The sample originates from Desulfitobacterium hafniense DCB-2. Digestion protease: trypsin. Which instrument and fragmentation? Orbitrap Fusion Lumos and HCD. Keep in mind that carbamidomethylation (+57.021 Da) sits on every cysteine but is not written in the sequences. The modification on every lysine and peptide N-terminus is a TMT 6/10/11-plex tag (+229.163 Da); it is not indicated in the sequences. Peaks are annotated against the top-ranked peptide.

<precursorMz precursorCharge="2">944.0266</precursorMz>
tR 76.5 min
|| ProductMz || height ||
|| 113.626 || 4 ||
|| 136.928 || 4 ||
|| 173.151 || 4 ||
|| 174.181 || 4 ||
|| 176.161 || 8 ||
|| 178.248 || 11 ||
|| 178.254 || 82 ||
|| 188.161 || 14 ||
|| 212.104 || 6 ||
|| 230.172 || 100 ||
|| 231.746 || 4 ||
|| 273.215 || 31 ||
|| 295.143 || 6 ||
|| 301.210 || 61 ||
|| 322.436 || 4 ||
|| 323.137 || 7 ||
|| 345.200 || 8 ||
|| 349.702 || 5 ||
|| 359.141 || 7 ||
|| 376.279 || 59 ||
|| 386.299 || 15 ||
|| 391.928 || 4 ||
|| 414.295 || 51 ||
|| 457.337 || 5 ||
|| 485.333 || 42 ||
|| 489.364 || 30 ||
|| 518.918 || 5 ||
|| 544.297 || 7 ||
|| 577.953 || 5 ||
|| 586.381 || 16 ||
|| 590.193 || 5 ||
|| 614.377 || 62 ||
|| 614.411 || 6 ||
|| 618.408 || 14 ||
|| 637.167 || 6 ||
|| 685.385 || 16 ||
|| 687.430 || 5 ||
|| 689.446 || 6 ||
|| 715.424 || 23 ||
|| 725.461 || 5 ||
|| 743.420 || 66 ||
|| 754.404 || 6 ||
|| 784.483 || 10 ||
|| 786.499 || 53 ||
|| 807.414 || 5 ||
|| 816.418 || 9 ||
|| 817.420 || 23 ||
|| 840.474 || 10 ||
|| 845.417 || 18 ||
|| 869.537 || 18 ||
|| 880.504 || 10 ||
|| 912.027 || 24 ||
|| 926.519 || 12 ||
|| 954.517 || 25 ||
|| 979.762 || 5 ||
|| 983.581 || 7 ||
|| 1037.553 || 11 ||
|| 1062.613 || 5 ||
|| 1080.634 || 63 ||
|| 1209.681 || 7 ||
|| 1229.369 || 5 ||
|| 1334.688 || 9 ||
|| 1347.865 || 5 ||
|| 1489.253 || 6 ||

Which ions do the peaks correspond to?
212.104: PN internal, 230.172: intact tag, 273.215: a1, 301.210: b1, 359.141: PNM(ox) internal, 376.279: y1, 386.299: a2, 414.295: b2, 457.337: a3, 485.333: b3, 489.364: y2, 586.381: a4, 614.377: b4, 618.408: y3, 689.446: y4, 715.424: a5, 743.420: b5, 786.499: y5, 840.474: b6, 869.537: y6-CH4SO, 912.027: prec-CH4SO 2+, 926.519: a7, 954.517: b7, 983.581: y7-CH4SO, 1037.553: b8-CH4SO, 1080.634: y8-CH4SO, 1209.681: y9-CH4SO, 1334.688: b11-CH4SO

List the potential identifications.
ALAEEPNM(ox)PAEIK
Probability correct: 99%
Alternatives: none

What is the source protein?
Prokaryotic membrane lipoprotein lipid attachment site profile (Dhaf_3681, B8FR11), residues 240 to 252.